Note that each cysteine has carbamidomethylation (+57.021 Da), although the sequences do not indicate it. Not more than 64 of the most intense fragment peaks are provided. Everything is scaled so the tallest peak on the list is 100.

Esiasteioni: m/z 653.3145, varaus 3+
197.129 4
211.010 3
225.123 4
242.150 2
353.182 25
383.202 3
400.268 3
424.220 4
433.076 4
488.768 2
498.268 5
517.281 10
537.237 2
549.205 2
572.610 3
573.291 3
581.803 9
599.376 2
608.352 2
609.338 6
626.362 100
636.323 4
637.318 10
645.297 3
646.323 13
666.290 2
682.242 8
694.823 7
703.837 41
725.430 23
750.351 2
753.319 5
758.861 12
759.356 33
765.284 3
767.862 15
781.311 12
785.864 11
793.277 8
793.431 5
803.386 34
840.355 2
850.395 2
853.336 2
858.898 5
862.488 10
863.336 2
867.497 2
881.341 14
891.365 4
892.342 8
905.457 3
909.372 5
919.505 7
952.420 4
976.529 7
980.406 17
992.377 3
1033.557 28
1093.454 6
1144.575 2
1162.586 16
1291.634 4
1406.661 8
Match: [Gln->pyro-Glu]-QLQAQDEEGGGHVPERPK (99%)
Modifications: cyclisation to pyroglutamate on the N-terminus
Elemental formula: C82H128N26O30
Matched intensity: 74%
Cleavages seen: 13 of 17
Protein match: Lymphocyte-specific protein 1 (LSP1, P33241)
Protein's organism: Homo sapiens
Measured neutral mass: 1956.922 Da
Identified fragments: 626.362 y5, 703.837 y13++, 803.386 y15++, 759.356 y14-NH3++, 1033.557 y10, 353.182 b3, 725.430 y6, 1162.586 y11, 767.862 y14++, 646.323 y12++, 758.861 y14-H2O++, 517.281 y10++, 637.318 y12-H2O++, 862.488 y7, 581.803 y11++, 1406.661 y13, 976.529 y9, 919.505 y8, 694.823 y13-H2O++, 609.338 y5-NH3, 858.898 y16-NH3++, 424.220 b4, 197.129 a2, 225.123 b2, 1291.634 y12, 383.202 int PER, 573.291 y11-NH3++, 400.268 y3, 608.352 y5-H2O, 1144.575 y11-H2O, 488.768 y9++, 242.150 int LQ

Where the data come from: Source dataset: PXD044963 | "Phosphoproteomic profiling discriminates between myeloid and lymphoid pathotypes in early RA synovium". Organism of origin: Homo sapiens. Sample details: material: synovial tissue biopsy; clinical group: rheumatoid arthritis, lymphoid pathotype; treatment: none (treatment-naive); extract: total proteome. The protease here was trypsin. Instrument = Q Exactive.